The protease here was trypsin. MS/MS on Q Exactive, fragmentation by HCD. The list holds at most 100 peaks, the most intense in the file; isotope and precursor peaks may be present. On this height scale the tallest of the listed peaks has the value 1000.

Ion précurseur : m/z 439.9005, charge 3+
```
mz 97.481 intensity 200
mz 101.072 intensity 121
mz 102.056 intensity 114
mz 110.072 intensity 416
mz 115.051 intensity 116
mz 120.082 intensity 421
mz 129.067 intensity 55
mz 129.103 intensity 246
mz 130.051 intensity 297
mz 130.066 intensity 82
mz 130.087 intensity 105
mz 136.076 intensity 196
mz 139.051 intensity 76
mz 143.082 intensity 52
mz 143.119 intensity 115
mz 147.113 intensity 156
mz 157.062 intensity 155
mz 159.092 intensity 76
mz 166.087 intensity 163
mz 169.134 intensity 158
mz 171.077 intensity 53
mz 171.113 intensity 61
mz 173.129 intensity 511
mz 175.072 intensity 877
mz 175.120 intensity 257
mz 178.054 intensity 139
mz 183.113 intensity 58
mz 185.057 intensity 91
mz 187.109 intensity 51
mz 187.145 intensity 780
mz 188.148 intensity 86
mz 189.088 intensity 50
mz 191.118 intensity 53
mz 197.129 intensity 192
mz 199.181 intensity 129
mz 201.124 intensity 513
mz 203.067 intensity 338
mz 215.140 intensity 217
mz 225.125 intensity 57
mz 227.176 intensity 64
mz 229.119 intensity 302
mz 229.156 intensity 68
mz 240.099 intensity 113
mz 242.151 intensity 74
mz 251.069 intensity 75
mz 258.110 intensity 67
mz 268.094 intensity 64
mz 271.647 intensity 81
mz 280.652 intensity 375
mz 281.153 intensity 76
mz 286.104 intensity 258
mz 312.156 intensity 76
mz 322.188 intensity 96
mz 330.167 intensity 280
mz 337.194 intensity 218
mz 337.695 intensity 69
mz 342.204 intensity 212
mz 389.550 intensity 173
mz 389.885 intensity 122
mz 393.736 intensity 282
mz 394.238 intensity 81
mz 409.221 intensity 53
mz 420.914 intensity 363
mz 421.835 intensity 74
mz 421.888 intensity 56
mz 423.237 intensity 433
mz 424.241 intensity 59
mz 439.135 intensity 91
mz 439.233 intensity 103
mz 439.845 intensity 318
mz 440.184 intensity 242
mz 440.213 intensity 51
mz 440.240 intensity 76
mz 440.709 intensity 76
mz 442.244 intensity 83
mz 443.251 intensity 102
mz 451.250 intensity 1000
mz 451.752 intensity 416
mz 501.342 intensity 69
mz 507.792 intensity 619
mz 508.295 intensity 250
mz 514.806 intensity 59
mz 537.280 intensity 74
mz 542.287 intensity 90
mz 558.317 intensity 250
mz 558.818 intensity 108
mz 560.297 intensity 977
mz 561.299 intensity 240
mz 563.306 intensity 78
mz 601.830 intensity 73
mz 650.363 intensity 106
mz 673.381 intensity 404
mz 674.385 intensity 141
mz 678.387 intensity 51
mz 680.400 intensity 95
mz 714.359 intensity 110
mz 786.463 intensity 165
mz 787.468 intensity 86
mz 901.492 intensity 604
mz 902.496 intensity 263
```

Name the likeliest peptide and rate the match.
DSTIN[+0.9840]LIHTFR - 0.99

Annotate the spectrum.
110.07 imm. H; 120.08 imm. F; 171.08 internal ST-H2O; 175.07 a2; 175.12 y1; 185.06 b2-H2O; 187.15 internal TI-CO; 188.15 internal TI-CO isotope; 189.09 internal ST; 197.13 internal TI-H2O; 199.18 internal LI-CO; 201.12 internal IN[+0.9840]-CO; 203.07 b2; 215.14 internal TI; 227.18 internal LI; 229.12 internal IN[+0.9840]; 271.65 y4-H2O^2; 280.65 y4^2; 281.15 y4^2 isotope; 286.10 b3-H2O; 312.16 internal TIN[+0.9840]-H2O; 322.19 y2; 330.17 internal TIN[+0.9840]; 337.19 y5^2; 337.70 y5^2 isotope; 342.20 internal IN[+0.9840]L; 393.74 y6^2; 394.24 y6^2 isotope; 423.24 y3; 424.24 y3 isotope; 442.24 y7-H2O^2; 443.25 internal TIN[+0.9840]L; 451.25 y7^2; 451.75 y7^2 isotope; 507.79 y8^2; 508.30 y8^2 isotope; 542.29 y4-H2O; 558.32 y9^2; 558.82 y9^2 isotope; 560.30 y4; 561.30 y4 isotope; 601.83 y10^2; 673.38 y5; 674.39 y5 isotope; 786.46 y6; 787.47 y6 isotope; 901.49 y7; 902.50 y7 isotope